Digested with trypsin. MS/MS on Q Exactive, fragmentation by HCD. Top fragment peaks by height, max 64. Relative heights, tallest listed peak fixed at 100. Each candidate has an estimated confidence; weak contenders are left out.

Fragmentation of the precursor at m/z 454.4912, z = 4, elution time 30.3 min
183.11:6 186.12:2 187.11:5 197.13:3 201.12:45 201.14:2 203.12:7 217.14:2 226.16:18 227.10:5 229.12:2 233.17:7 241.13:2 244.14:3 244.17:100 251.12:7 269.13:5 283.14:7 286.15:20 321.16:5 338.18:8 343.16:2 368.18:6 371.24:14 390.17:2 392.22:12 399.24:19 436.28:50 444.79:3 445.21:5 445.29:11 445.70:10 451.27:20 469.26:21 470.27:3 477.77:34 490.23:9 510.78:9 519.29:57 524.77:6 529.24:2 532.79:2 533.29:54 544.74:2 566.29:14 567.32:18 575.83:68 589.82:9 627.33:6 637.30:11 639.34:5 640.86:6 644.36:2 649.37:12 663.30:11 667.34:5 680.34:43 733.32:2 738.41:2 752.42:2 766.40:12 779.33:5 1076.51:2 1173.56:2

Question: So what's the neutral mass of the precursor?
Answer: 1813.936 Da. Working: subtract the proton mass 1.00728 from the m/z, then multiply by 4.

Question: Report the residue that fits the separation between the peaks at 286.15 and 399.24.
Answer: The separation is 113.09, consistent with leucine or isoleucine (L/I) at residue mass 113.08.

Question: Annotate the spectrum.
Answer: 244.17 y2 | 490.23 y4 | 637.30 y5 | 286.15 b2 | 399.24 b3 | 627.33 b5 | 392.22 b6(2+) | 469.26 b8(2+) | 533.29 b9(2+) | 589.82 b10(2+) | 226.16 y2-H2O | 269.13 b2-NH3 | 766.40 b6-NH3 | 524.77 b9-NH3(2+) | 371.24 a3 | 283.14 internal PGQ | 667.34 internal PMRPGQ

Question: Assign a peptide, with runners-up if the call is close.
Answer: REIPMRPGQLFMDPK
Reliability: confident

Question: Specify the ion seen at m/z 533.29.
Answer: Ion b9(2+) is the peak at m/z 533.29: the first 9 residues (REIPMRPGQ), charge 2+.

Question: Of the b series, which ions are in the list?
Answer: b2, b3, b5, b6, b8, b9 and b10.

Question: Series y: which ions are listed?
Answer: y2, y4 and y5.